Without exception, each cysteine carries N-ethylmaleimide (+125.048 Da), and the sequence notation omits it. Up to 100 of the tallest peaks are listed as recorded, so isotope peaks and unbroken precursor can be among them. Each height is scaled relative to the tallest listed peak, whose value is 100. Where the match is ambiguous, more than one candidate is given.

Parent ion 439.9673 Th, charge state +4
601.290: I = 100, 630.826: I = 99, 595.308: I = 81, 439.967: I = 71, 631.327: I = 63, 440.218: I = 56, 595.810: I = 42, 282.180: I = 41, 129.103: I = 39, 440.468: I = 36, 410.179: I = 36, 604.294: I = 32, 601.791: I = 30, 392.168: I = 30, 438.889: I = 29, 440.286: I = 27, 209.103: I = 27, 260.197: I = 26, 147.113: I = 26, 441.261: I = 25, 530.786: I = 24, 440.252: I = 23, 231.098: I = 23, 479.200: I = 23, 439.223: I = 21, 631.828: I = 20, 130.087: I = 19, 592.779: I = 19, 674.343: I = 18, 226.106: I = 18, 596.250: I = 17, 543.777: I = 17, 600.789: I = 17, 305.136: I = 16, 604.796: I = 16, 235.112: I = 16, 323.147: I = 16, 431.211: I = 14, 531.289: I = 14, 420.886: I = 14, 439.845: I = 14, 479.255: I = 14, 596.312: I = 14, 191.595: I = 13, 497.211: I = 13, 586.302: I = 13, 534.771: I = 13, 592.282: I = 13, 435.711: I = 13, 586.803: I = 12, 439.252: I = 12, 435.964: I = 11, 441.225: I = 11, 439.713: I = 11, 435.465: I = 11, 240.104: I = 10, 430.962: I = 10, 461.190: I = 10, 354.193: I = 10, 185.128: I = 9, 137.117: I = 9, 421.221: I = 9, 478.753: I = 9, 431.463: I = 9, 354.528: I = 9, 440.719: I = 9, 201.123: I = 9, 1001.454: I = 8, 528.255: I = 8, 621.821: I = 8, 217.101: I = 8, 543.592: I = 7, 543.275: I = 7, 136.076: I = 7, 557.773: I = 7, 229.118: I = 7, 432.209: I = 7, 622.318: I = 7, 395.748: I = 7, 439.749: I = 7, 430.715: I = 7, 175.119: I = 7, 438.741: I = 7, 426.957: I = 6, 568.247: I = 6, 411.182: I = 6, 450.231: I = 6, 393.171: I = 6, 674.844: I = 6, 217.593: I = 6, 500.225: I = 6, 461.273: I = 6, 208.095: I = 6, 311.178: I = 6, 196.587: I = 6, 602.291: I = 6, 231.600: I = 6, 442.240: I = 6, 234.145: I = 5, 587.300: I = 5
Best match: HANSSAEERKEEELK (confident)
Calculated mass: 1755.8388 Da
Matched intensity: 55%
Bond coverage: 9 of 14
Protein match: RE69804p (Tpr2, Q8IGL2)
Location: 434-448
Species: Drosophila melanogaster
Precursor neutral mass: 1755.840 Da
Residues the ladder does not order: H1-A2, R9-E13
Fragment annotation: 630.826 (y10 2+) | 595.308 (y9 2+) | 439.967 (precursor 4+) | 631.327 (y10 2+ M+1) | 440.218 (precursor 4+ M+1) | 595.810 (y9 2+ M+1) | 129.103 (y1-H2O) | 440.468 (precursor 4+ M+2) | 410.179 (b4) | 392.168 (b4-H2O) | 209.103 (b2) | 260.197 (y2) | 147.113 (y1) | 530.786 (y8 2+) | 479.200 (b5-H2O) | 631.828 (y10 2+ M+2) | 130.087 (y1-NH3) | 674.343 (y11 2+) | 305.136 (b3-H2O) | 323.147 (b3) | 531.289 (y8 2+ M+1) | 420.886 (y10 3+) | 596.312 (y9 2+ M+2) | 497.211 (b5) | 586.302 (y9-H2O 2+) | 435.711 (precursor-NH3 4+) | 586.803 (y9-H2O 2+ M+1) | 435.964 (precursor-NH3 4+ M+1) | 435.465 (precursor-H2O 4+) | 240.104 (b5-H2O 2+) | 354.193 (y8 3+) | 421.221 (y10 3+ M+1) | 354.528 (y8 3+ M+1) | 440.719 (precursor 4+ M+3) | 621.821 (y10-H2O 2+) | 622.318 (y10-H2O 2+ M+1) | 568.247 (b6) | 411.182 (b4 M+1) | 393.171 (b4-H2O M+1) | 674.844 (y11 2+ M+1) | 311.178 (y7 3+) | 196.587 (b4-H2O 2+) | 587.300 (y9-H2O 2+ M+2)

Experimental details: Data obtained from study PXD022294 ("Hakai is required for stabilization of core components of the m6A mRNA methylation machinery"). Sample organism: Drosophila melanogaster. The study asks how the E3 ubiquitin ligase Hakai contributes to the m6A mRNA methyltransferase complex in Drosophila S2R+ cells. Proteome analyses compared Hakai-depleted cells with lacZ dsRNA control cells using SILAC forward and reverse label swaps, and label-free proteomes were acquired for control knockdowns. Recorded for this sample: strain: S2R+; material: cells; silac mix: Hakai knockdown (heavy) vs lacZ control knockdown (light), forward. The proteins were cleaved with trypsin. Recorded with HCD fragmentation (instrument: Q Exactive Plus).